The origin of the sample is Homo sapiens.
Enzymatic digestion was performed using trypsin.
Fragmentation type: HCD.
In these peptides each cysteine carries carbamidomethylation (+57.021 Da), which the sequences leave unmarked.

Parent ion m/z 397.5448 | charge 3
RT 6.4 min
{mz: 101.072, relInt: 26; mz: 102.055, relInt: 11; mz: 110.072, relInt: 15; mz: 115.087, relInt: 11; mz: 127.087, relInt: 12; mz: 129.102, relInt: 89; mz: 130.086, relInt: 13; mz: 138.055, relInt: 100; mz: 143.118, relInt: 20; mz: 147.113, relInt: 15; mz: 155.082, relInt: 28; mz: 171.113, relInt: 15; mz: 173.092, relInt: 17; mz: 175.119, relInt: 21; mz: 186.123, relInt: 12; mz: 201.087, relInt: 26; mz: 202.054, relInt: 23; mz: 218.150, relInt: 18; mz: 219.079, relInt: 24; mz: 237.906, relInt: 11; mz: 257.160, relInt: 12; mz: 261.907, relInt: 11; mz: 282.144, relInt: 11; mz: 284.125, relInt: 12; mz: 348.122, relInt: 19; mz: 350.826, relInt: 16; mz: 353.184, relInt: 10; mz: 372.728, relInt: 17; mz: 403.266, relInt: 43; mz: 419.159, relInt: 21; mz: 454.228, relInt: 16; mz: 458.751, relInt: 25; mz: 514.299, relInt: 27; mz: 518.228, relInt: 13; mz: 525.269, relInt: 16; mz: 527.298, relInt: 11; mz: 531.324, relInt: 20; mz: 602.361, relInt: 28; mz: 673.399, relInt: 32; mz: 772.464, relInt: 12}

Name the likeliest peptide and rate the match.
{"AM[Oxidation]EAVAAQGKAK": "99%"}

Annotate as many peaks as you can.
101.072: imm. Q
102.055: imm. E
129.102: y1-H2O
130.086: y1-NH3
147.113: y1
155.082: b2-CH4SO
218.150: y2
219.079: b2
257.160: internal GKA
284.125: b3-CH4SO
348.122: b3
403.266: y4
419.159: b4
454.228: b5-CH4SO
514.299: y5-NH3
518.228: b5
525.269: b6-CH4SO
531.324: y5
602.361: y6
673.399: y7
772.464: y8

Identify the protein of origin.
Phosphoglycerate mutase 2 (PGAM2, P15259), residues 242 to 253; the same sequence is also encoded elsewhere (other genes: 1).

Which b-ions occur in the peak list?
b2, b3, b4 and b5.

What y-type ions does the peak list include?
y1, y2, y4, y5, y6, y7 and y8.

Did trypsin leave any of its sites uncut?
Yes, 1: after K10.